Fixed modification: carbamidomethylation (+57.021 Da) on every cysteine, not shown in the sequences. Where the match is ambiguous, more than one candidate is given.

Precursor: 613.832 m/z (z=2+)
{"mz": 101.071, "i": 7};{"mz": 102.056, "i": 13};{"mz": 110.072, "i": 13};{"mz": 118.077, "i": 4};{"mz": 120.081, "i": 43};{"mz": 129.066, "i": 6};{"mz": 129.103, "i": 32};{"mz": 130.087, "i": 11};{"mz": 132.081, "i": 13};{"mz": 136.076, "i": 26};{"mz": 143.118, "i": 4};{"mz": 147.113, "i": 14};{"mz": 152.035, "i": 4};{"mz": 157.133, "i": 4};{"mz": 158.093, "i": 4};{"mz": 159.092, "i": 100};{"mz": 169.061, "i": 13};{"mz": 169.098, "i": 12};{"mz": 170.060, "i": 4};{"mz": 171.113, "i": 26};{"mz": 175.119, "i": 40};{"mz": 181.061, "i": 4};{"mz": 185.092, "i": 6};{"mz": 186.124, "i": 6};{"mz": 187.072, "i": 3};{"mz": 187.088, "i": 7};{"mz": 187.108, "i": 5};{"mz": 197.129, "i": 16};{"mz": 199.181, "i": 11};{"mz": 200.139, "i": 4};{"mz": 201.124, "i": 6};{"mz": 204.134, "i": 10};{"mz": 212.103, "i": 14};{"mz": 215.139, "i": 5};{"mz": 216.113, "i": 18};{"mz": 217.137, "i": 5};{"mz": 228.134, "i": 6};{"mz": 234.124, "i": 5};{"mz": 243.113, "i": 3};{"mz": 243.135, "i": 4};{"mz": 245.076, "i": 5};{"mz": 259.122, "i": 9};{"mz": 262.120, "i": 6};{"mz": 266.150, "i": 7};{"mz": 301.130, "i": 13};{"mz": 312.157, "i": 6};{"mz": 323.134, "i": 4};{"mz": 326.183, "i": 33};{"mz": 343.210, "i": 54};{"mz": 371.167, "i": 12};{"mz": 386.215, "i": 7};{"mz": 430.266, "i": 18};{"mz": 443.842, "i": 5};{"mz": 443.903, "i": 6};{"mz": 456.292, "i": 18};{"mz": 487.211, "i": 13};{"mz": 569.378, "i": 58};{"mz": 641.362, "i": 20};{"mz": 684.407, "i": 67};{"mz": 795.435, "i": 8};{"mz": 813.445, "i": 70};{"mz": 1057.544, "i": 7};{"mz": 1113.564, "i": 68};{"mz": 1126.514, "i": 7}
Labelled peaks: immonium E 102.056, a2 143.118, y1-NH3 158.093, immonium W 159.092, int(PA) 169.098, b2 171.113, y1 175.119, a3 200.139, b3 228.134, int(ED) 245.076, int(GGW) 301.130, y3-NH3 326.183, y3 343.210, y4 456.292, y5 569.378, y6 684.407, y7-H2O 795.435, y7 813.445, y10 1113.564
Proposed peptide: IGGWEDLLPAR (99%)
PTMs: none | Formula: C56H87N15O16 | Monoisotopic mass: 1225.6455 Da | Share of listed intensity explained: 57% | Protein: Beta-hydroxyacyl-(Acyl-carrier-protein) dehydratase FabZ (HMPREF9195_01872, A0AA87NRP2) | Precursor neutral mass: 1225.649 Da

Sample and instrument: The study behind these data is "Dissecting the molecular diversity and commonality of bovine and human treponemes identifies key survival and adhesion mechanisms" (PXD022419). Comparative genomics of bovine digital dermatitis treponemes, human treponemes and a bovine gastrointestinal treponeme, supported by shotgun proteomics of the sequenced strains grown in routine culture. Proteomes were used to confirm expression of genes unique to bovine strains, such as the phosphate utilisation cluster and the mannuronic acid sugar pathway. The digesting enzyme was trypsin. Instrument used: Q Exactive.